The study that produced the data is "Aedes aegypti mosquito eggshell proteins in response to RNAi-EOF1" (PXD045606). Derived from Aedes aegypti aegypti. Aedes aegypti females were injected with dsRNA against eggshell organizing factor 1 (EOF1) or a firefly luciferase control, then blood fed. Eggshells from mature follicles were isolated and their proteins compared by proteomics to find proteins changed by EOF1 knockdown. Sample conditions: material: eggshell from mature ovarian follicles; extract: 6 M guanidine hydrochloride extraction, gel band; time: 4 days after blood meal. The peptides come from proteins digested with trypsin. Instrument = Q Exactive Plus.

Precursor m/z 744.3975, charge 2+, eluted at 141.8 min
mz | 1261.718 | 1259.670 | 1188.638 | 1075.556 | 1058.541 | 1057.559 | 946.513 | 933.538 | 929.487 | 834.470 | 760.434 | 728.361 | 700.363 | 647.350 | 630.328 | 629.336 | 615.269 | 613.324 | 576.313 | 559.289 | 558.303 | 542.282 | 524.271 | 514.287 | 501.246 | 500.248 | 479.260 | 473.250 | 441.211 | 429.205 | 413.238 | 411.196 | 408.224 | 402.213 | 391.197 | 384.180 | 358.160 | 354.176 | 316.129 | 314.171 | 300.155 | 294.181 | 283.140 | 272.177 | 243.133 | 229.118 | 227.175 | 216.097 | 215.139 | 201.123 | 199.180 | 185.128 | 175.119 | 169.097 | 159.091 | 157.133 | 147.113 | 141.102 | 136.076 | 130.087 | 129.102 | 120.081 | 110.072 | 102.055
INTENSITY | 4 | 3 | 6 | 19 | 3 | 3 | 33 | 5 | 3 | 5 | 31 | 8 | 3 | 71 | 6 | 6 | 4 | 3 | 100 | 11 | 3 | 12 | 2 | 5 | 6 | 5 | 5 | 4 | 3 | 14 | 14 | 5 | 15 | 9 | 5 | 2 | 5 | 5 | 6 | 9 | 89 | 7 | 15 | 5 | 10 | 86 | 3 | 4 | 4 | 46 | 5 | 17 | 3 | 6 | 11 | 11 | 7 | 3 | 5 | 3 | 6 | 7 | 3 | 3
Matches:
#1 DLALEWIAPANFK, probability 99%
Formula: C71H106N16O19
Precursor mass error: -1.1 ppm
Bond coverage: 11 of 12
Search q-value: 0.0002
Observed mass: 1486.780 Da
Stretches of unproven order: D1-L2
Fragment matches: E immonium (102.055), F immonium (120.081), y1-18 (129.102), y1-17 (130.087), int AP-28 (141.102), y1 (147.113), int LA-28 (157.133), W immonium (159.091), int AP (169.097), int LA (185.128), a2 (201.123), int LE-28 (215.139), b2 (229.118), int LE (243.133), int PAN (283.140), y2 (294.181), b3 (300.155), int ALE (314.171), int EW (316.129), int APAN (354.176), y3-17 (391.197), y3 (408.224), b4 (413.238), y4 (479.260), int ALEW (500.248), a5 (514.287), b5-18 (524.271), b5 (542.282), y5-17 (559.289), y5 (576.313), y6-17 (630.328), y6 (647.350), a6 (700.363), b6 (728.361), y7 (760.434), y8-17 (929.487), y8 (946.513), y9 (1075.556), y10 (1188.638), y11 (1259.670)